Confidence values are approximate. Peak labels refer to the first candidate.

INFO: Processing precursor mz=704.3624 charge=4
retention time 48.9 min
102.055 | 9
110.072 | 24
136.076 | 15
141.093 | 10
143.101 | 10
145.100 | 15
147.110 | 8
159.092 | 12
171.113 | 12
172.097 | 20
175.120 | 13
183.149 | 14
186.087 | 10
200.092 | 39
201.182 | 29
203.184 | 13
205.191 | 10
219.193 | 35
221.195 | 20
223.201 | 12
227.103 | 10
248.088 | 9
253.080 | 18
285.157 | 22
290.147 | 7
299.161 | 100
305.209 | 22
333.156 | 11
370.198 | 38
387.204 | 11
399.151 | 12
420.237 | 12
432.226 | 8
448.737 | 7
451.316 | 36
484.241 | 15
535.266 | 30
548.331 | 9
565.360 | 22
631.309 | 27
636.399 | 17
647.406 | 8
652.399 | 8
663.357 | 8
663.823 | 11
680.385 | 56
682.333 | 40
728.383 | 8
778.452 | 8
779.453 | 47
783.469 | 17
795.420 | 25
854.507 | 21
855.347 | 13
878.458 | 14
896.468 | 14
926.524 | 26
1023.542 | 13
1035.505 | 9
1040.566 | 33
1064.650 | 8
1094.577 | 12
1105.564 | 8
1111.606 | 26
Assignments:
* 451.316 = y1 +K(+304.21)
* 565.360 = y2 +N
* 636.399 = y3 +A
* 783.469 = y4 +F
* 854.507 = y5 +A
* 1064.650 = y7 +PI
* 420.237 = b1 +(+304.21)-D
* 535.266 = b2 +D
* 682.333 = b3 +F
* 795.420 = b4 +L
* 896.468 = b5 +T
* 548.331 = y2-NH3
* 878.458 = b5-H2O
* 333.156 = int FAN
* 399.151 = int PEGD
* 102.055 = E immonium
Peptide candidates:
  (+304.21)-DDFLTPEGDVENNPIAFANK(+304.21) | high
PTMs: an iTRAQ 8-plex tag on the N-terminus and an iTRAQ 8-plex tag on K20 | Molecular formula: C111[13C]14H192N30[15N]2O41 | Precursor mass error: -4.5 ppm | Matched intensity: 25% | Cleavages seen: 11 of 19 | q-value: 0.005 | Measured neutral mass: 2813.420 Da | Order not fixed by the main ion series: P6-N13, P14-I15

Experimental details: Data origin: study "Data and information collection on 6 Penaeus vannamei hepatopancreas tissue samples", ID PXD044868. Species of origin: Penaeus vannamei. Recorded for this sample: material: hepatopancreas; treatment: white spot syndrome virus infection; time: 12 h post infection. The proteins were cleaved with trypsin. Instrument | Q Exactive HF.